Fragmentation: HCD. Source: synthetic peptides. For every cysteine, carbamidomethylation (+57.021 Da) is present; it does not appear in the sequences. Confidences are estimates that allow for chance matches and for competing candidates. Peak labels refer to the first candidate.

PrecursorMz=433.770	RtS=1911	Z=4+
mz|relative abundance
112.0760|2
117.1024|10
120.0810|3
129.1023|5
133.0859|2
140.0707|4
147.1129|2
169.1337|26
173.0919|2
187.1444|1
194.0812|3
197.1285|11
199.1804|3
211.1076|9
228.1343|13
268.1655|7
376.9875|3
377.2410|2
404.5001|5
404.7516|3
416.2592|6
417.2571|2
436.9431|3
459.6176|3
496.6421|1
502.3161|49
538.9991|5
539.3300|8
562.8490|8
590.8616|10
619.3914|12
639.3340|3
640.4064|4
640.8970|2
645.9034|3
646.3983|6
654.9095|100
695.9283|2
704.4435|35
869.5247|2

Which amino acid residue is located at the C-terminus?
K, lysine.

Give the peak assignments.
y1 +K	147.1129
y7	869.5247
y9 2+ +VR	562.8490
y10 2+ +I	619.3914
y11 2+ +A	654.9095
y11 3+	436.9431
y12 2+ +V	704.4435
y13 3+ +P	502.3161
y13 4+	376.9875
b2 +VQ	228.1343
y1-H2O	129.1023
y11-H2O 2+	645.9034
y11-NH3 2+	646.3983
y12-NH3 2+	695.9283
b2-NH3	211.1076
PV-CO internal	169.1337
PV internal	197.1285
PVA internal	268.1655
y13 4+ isotope	377.2410

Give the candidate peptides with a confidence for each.
VQPVAIVRPLERQVK
Posterior probability: 99%